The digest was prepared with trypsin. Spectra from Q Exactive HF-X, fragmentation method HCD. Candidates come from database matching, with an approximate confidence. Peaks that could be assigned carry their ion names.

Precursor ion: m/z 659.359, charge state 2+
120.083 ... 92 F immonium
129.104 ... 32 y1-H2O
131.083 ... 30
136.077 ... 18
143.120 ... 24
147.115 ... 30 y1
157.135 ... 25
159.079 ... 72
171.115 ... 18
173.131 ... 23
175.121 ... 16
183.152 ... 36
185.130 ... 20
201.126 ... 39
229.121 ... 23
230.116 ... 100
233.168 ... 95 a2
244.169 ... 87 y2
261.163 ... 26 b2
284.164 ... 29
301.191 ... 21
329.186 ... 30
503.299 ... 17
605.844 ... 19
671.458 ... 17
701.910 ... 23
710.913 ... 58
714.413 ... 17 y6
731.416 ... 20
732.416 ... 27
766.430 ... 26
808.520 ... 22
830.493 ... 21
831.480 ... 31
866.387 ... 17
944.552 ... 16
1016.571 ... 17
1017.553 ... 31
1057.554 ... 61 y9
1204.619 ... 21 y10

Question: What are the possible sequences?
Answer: IFN[Deamidated]DILEIDPK (prob. 0.98)

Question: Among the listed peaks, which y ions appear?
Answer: y1, y2, y6, y9 and y10.

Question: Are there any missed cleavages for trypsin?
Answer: There are none.

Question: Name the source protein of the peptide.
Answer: Tetratricopeptide repeat protein (KII88_07715, A0AB35G0Z8, Leuconostoc gelidum), residues 228 to 238; it is shared, with other genes numbering 2.

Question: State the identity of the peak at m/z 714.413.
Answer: mz=714.413; ion=y6; description=the last 6 residues (LEIDPK), charge 1+